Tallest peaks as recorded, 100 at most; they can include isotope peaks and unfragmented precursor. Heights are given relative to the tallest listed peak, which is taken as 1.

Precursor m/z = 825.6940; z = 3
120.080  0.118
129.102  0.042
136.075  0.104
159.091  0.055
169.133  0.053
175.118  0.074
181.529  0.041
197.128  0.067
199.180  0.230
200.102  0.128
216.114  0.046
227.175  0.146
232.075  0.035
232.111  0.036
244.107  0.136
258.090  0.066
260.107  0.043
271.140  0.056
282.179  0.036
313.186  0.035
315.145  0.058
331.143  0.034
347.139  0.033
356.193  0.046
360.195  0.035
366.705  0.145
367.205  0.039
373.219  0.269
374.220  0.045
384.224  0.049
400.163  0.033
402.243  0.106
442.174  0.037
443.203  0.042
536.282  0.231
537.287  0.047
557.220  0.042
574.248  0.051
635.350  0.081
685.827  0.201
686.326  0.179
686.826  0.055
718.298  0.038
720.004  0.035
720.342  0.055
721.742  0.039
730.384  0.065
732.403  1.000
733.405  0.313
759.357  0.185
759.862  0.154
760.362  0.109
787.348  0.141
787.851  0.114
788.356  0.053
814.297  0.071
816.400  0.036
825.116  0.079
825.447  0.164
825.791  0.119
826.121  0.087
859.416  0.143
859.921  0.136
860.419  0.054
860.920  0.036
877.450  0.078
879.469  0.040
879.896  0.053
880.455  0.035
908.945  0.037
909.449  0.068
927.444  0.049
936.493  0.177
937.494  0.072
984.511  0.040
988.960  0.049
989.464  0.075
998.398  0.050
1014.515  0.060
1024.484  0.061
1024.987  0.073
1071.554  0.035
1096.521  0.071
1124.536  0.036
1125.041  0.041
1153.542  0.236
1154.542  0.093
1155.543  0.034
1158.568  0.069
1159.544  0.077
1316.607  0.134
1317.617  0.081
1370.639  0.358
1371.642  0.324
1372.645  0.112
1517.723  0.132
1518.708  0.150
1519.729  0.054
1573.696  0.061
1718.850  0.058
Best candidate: GWAQMGSPSPC(cam)YGC(cam)GFPVYPTR (prob. 99%)
Modifications: carbamidomethylation on C11 and carbamidomethylation on C14 | Molecular formula: C110H155N29O31S3 | Calculated mass: 2474.0606 Da | Precursor error: -0.2 ppm | Explained intensity: 48% | Bonds covered: 16 of 21 | Protein: Shiftless antiviral inhibitor of ribosomal frameshifting protein (SHFL, Q9NUL5) | Location: 164-185
Peaks accounted for:
  732.403 y6+
  733.405 y6+ isotope
  373.219 y3+
  1153.542 y10+
  536.282 y4+
  936.493 y8+
  366.705 y6++
  787.348 y13++
  244.107 b2+
  1316.607 y11+
  200.102 int(AQ)
  120.080 immonium F
  787.851 y13++ isotope
  136.075 immonium Y
  1154.542 y10+ isotope
  1317.617 y11+ isotope
  635.350 y5+
  175.118 y1+
  937.494 y8+ isotope
  1096.521 y9+
  197.128 int(PV)
  258.090 int(PC(cam))
  1573.696 y13+
  315.145 b3+
  159.091 immonium W
  788.356 y13++ 2nd isotope
  169.133 int(PV-CO)
  574.248 b5+
  537.287 y4+ isotope
  216.114 a2+
  356.193 y3-NH3+
  374.220 y3+ isotope
  260.107 int(QM)
  557.220 b5-NH3+
  443.203 b4+
  879.469 y7+
  367.205 y6++ isotope
  718.298 b7+
  442.174 int(PSPC(cam))
  232.111 int(QM-CO)
  331.143 int(AQM)
  1155.543 y10+ 2nd isotope

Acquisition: The sample was obtained from Homo sapiens. Conditions of this sample: strain: HAP1; material: cells; genotype: ADO knockout, transfected with JUNB-FLAG plasmid; health: chronic myelogenous leukemia derived cell line; treatment: non-targeting control siRNA; dose: 25 nM siRNA; medium: IMDM; extract: JUNB-FLAG immunoprecipitation (Flag-Trap), Arg-C digest. The mass spectrometer used was Orbitrap Eclipse, with HCD as the fragmentation method.